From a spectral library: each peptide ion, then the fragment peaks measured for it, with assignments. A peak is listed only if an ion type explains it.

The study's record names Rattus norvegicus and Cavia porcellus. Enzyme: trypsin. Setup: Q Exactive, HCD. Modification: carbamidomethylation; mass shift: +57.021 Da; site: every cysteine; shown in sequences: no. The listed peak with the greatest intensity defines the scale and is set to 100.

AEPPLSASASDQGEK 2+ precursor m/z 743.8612
mz 643.819 abund 100 y13^2+
mz 129.103 abund 82 y1-18
mz 979.436 abund 67 y10
mz 147.113 abund 53 y1
mz 130.087 abund 36 y1-17
mz 173.093 abund 29 a2
mz 461.237 abund 29 y4
mz 444.212 abund 29 y4-17
mz 1189.558 abund 26 y12
mz 663.302 abund 25 y6
mz 892.395 abund 25 y9
mz 1092.506 abund 23 y11
mz 821.367 abund 23 y8
mz 333.179 abund 22 y3
mz 258.146 abund 21 y2-18
mz 595.302 abund 18 b6
mz 308.198 abund 17 int(PPL)
mz 734.335 abund 16 y7
mz 201.087 abund 15 b2
mz 395.233 abund 13 int(PPLS)
mz 443.226 abund 13 y4-18
Match confidence: high

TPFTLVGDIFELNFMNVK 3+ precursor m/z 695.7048
mz 831.426 abund 100 b8
mz 752.382 abund 59 y6
mz 147.113 abund 55 y1
mz 328.166 abund 45 b3-18
mz 360.227 abund 42 y3
mz 542.299 abund 41 b5-18
mz 638.336 abund 40 y5
mz 346.178 abund 39 b3
mz 491.263 abund 39 y4
mz 393.161 abund 38 int(NFM)
mz 659.378 abund 35 b6
mz 865.472 abund 34 y7
mz 447.225 abund 34 b4
mz 560.311 abund 32 b5
mz 171.113 abund 30 a2
mz 429.214 abund 28 b4-18
mz 641.370 abund 26 b6-18
mz 343.199 abund 25 y3-17
mz 944.507 abund 24 b9
Match confidence: high

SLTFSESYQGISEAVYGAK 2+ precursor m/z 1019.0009
mz 438.237 abund 100 y4
mz 173.129 abund 99 a2
mz 201.124 abund 86 b2
mz 284.162 abund 82 b3-18
mz 147.114 abund 69 y1
mz 994.528 abund 62 y10
mz 824.420 abund 59 y8
mz 275.172 abund 51 y3
mz 258.146 abund 39 y3-17
mz 608.344 abund 39 y6
mz 200.141 abund 29 y2-18
mz 183.114 abund 29 b2-18
mz 302.174 abund 29 b3
mz 537.312 abund 29 y5
mz 288.119 abund 29 int(SEA)
Match confidence: high

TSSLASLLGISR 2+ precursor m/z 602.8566
mz 86.098 abund 100 Imm-L/I
mz 175.120 abund 20 y1
mz 258.110 abund 7 b3-18
mz 816.501 abund 6 y8
mz 745.466 abund 6 y7
mz 171.078 abund 5 b2-18
mz 432.262 abund 5 y4
mz 158.094 abund 4 y1-17
mz 161.093 abund 4 a2
mz 545.348 abund 3 y5
mz 112.088 abund 3 Imm-R-17
mz 189.089 abund 3 b2
Match confidence: high